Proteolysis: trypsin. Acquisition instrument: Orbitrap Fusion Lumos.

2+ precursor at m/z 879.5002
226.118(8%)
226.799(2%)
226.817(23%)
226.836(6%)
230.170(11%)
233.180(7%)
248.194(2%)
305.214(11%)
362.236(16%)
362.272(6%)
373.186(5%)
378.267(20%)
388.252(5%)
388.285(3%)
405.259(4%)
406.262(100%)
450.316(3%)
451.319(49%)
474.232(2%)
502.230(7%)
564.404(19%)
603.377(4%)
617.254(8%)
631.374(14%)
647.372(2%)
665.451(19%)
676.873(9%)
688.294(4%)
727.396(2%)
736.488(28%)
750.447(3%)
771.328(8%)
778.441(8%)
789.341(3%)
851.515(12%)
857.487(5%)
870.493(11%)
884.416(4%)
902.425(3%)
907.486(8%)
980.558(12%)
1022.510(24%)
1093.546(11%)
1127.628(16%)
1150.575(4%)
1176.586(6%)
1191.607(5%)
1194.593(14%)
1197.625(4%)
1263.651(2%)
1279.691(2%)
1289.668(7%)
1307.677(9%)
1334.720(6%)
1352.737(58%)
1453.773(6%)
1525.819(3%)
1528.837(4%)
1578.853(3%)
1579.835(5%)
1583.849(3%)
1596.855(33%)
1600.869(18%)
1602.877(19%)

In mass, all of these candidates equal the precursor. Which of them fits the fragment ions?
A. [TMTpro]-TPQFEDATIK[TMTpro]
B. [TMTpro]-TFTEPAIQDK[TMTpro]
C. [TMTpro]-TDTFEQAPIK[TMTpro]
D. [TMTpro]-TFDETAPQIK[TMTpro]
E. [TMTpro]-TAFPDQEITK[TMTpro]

A ([TMTpro]-TPQFEDATIK[TMTpro]). Looking at matched b and y ions, we get 17 for A, 5 for B, 7 for C, 7 for D and 7 for E.

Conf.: confident
Fragment matches:
ion	m/z
internal PQ	226.12
cleaved tag	305.21
internal PQF	373.19
a1	378.27
b1	406.26
y1	451.32
internal PQFE	502.23
y2	564.40
a3	603.38
internal PQFED	617.25
b3	631.37
y3	665.45
y9²⁺	676.87
internal PQFEDA	688.29
y4	736.49
a4	750.45
b4	778.44
y5	851.52
parent-H2O²⁺	870.49
b5	907.49
y6	980.56
b6	1022.51
b7	1093.55
y7	1127.63
b8-H2O	1176.59
b8	1194.59
a9	1279.69
b9-H2O	1289.67
b9	1307.68
y9-H2O	1334.72
y9	1352.74